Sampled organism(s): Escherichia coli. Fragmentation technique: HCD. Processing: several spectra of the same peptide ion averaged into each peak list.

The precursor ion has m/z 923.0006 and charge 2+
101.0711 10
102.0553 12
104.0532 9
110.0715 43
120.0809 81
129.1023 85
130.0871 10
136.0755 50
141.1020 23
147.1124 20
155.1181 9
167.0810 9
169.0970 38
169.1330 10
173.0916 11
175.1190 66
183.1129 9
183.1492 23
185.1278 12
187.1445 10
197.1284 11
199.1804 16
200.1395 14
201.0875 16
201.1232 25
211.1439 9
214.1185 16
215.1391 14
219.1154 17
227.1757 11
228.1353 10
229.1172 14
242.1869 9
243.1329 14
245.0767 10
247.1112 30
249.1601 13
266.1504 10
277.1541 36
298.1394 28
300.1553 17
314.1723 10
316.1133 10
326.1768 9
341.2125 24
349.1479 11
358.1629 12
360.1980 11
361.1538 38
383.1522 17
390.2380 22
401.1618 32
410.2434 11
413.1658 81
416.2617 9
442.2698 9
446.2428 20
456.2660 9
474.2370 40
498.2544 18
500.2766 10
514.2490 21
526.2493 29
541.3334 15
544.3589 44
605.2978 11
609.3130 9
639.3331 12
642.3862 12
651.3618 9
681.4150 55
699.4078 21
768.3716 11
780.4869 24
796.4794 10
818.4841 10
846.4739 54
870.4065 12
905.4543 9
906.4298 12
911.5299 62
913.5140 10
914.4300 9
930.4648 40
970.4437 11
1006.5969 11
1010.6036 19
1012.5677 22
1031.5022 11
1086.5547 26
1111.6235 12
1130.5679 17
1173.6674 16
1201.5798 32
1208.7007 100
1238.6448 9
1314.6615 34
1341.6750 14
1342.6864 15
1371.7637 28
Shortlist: {"M(ox)VNIYPVTPGLIDQLR": 0.99}
Mods: oxidation on M1; Chemical formula: C83H137N21O24S; Calculated mass: 1843.9866 Da; Intensity explained: 25%; Bonds covered: 8 of 15; Species: Escherichia coli
Peak labels: y_1 (175.12); y_3 (416.26); y_8 (911.53); y_8^2+ (456.27); y_9 (1012.57); y_11 (1208.70); y_12 (1371.76); b_2 (247.11); b_3 (361.15); b_4 (474.24); b_2-CH4SO (183.11); b_4-CH4SO (410.24); a_2 (219.12); a_4 (446.24); imm Q (101.07); imm M (104.05); imm Y (136.08)